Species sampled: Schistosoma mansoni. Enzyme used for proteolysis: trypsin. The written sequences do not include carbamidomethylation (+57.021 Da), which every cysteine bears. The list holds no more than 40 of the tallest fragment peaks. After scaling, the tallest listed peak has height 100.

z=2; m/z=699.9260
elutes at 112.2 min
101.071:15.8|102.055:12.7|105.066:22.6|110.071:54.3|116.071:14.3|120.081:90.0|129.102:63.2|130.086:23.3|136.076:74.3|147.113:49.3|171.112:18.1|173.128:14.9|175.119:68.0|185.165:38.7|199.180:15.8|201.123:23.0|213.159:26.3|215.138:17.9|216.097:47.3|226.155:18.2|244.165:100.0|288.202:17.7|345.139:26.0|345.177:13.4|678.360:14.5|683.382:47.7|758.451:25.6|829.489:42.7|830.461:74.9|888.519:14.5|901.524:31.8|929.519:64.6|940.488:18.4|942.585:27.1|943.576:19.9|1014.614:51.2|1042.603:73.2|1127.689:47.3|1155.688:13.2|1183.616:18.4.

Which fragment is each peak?
y(1) +K 147.113; y(2) +P 244.165; b(6) 683.382; b(8) +FV 929.519; b(9) +I 1042.603; b(10) +I 1155.688; y(1)-H2O 129.102; y(1)-NH3 130.086; y(2)-H2O 226.155; a(8) 901.524; a(9) 1014.614; a(10) 1127.689; Imm-E 102.055; Imm-F 120.081

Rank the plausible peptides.
RVNAIEFVIIPK (99%)

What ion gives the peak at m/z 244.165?
The peak at m/z 244.165 is y(2): the last 2 residues (PK), charge 1+.